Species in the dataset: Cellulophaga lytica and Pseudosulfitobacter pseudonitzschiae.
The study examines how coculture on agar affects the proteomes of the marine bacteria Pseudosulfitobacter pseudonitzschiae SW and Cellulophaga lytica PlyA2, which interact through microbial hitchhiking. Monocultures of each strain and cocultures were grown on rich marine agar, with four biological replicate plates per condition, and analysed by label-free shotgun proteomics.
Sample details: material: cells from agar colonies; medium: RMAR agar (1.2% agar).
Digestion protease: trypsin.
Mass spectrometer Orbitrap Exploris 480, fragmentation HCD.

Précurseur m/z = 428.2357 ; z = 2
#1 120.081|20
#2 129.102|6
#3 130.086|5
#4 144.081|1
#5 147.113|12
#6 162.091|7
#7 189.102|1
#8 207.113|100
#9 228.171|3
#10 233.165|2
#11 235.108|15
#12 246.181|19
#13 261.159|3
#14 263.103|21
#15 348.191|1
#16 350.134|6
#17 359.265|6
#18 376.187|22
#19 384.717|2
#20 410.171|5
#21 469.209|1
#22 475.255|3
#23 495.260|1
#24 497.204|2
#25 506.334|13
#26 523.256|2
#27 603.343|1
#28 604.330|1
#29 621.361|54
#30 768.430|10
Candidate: SFDFIVK (prob. 99%)
Modifications: none | Theoretical neutral mass: 854.4538 Da | Precursor error: +3.6 ppm | Share of listed intensity explained: 96% | Backbone bonds with an ion: 6 of 6 | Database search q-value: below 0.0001 | Measured neutral mass: 854.457 Da | Order not shown by the fragments: none
Fragment ions:
imm. F 120.081
y1-H2O+ 129.102
y1-NH3+ 130.086
y1+ 147.113
a2+ 207.113
y2-H2O+ 228.171
internal-FI-CO 233.165
b2+ 235.108
y2+ 246.181
internal-FI 261.159
internal-FD 263.103
b3+ 350.134
y3+ 359.265
internal-DFI 376.187
y6++ 384.717
internal-FDF 410.171
a4+ 469.209
internal-DFIV 475.255
b4+ 497.204
y4+ 506.334
internal-FDFI 523.256
y5-NH3+ 604.330
y5+ 621.361
y6+ 768.430